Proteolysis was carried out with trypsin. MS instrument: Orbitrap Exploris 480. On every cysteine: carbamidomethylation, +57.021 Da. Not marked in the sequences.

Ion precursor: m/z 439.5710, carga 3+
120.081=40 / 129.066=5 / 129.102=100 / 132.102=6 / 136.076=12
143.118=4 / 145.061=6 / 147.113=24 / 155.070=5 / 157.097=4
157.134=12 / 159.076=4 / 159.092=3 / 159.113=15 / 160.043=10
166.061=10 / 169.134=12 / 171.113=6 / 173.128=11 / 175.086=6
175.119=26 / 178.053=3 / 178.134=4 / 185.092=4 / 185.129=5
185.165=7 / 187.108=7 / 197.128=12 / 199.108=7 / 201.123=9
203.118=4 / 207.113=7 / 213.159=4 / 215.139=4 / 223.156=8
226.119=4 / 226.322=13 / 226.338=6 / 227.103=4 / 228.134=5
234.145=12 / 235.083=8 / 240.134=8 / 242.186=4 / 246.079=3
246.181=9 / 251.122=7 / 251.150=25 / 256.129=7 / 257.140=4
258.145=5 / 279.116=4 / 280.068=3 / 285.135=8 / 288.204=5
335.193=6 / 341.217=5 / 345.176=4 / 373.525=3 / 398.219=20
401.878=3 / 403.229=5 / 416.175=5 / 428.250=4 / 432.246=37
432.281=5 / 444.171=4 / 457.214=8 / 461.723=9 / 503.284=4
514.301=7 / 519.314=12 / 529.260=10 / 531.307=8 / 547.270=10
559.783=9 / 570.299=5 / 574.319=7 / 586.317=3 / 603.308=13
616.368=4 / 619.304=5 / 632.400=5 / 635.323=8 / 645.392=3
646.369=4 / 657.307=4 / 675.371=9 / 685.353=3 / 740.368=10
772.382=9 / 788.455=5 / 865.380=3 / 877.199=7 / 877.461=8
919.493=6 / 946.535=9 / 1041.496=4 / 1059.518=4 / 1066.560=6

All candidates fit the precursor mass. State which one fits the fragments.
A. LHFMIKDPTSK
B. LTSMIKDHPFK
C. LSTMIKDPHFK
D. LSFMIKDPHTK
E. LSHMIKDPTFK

Best fit: A
Matched b and y ions stand at 12 for A, 2 for B, 2 for C, 2 for D and 2 for E.

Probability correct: 0.99
Peak assignments:
129.102 y1-18
120.081 imm F
432.246 y4
251.150 b2
147.113 y1
398.219 b3
234.145 y2
529.260 b4
547.270 y5
675.371 y6
223.156 a2
256.129 b4-18^2
335.193 y3
1066.560 y9
919.493 y8
788.455 y7
416.175 HFM internal
401.878 y10^3
Another precursor seems to contribute: KLADEQLSSVVK, 3+, precursor 439.59. Ions: b2 242.186, y2 246.181, b4 428.250, y4 432.281, y5 519.314, y6 632.400, b6 685.353